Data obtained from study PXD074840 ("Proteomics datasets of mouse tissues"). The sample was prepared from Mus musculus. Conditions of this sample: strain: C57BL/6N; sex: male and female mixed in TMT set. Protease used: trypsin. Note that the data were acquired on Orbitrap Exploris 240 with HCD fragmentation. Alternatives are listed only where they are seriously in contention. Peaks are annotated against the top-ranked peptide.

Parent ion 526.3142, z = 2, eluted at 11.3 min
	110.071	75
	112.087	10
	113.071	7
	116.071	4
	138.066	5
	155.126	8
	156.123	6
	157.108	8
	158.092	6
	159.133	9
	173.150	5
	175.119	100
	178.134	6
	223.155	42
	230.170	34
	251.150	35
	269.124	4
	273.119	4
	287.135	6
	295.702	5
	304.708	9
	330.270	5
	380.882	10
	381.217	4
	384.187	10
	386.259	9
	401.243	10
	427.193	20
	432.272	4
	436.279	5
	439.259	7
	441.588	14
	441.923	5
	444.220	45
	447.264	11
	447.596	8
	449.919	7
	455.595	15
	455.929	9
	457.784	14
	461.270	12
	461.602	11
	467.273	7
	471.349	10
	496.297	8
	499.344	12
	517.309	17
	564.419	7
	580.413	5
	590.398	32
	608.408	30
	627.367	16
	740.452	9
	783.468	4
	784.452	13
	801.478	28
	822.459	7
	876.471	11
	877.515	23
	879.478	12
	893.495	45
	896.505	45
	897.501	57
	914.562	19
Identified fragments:
- 175.12: y1 +R
- 444.22: y4 +PGD
- 801.48: y5 +K(+229.16)
- 401.24: y5²⁺
- 914.56: y6 +L
- 457.78: y6²⁺
- 251.15: b2 +HL
- 608.41: b3 +K(+229.16)
- 877.52: b6 +PGD
- 439.26: b6²⁺
- 157.11: y1-H2O
- 158.09: y1-NH3
- 273.12: y2-NH3
- 427.19: y4-NH3
- 783.47: y5-H2O
- 784.45: y5-NH3
- 590.40: b3-H2O
- 223.16: a2
- 580.41: a3
- 517.31: prec-H2O²⁺
- 471.35: LK(+229.16) internal
- 627.37: K(+229.16)PGD internal
- 110.07: Imm-H
- 112.09: Imm-R-NH3
- 230.17: tag ion
Potential peptides:
1) HLK(+229.16)PGDR (0.80)
Observed mass: 1050.614 Da